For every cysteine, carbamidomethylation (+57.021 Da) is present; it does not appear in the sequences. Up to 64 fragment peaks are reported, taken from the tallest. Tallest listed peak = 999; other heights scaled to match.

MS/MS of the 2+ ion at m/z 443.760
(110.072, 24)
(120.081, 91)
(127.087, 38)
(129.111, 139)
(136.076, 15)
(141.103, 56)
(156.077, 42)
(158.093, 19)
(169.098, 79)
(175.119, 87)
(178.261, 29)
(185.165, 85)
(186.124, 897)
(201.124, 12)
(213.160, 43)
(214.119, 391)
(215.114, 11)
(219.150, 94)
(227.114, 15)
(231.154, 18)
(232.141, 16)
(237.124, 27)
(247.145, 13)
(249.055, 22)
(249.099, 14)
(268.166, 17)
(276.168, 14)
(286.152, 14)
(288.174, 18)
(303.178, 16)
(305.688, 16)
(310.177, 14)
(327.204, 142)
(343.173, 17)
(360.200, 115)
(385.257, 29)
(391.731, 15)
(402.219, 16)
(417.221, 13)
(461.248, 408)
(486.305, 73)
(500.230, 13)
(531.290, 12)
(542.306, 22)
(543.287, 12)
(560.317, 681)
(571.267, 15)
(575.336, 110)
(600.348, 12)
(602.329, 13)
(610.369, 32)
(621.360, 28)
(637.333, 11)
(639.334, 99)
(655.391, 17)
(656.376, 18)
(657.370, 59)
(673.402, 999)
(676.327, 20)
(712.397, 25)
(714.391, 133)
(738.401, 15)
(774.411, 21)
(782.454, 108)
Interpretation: NVIVTGAGR [99%]
Modified residues: none
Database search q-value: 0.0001
Residues the ladder does not order: N1-V2
Ions assigned: 158.093 = y1-17, 175.119 = y1, 185.165 = int VI-28, 186.124 = a2, 201.124 = int VT, 213.160 = int VI, 214.119 = b2, 215.114 = y2-17, 232.141 = y2, 286.152 = y3-17, 303.178 = y3, 310.177 = b3-17, 327.204 = b3, 343.173 = y4-17, 360.200 = y4, 461.248 = y5, 542.306 = y6-18, 543.287 = y6-17, 560.317 = y6, 655.391 = y7-18, 656.376 = y7-17, 673.402 = y7, 712.397 = b8

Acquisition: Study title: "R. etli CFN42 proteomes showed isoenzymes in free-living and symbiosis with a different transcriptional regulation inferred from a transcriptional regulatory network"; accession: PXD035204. Biological source: Rhizobium etli CFN 42. Sample details: strain: CFN42; material: free-living cells; setting: free-living culture; time: 6 h growth; medium: minimal medium with ammonium chloride and succinate. Protein cleavage by trypsin. Fragmentation was carried out by HCD, with LTQ as the instrument.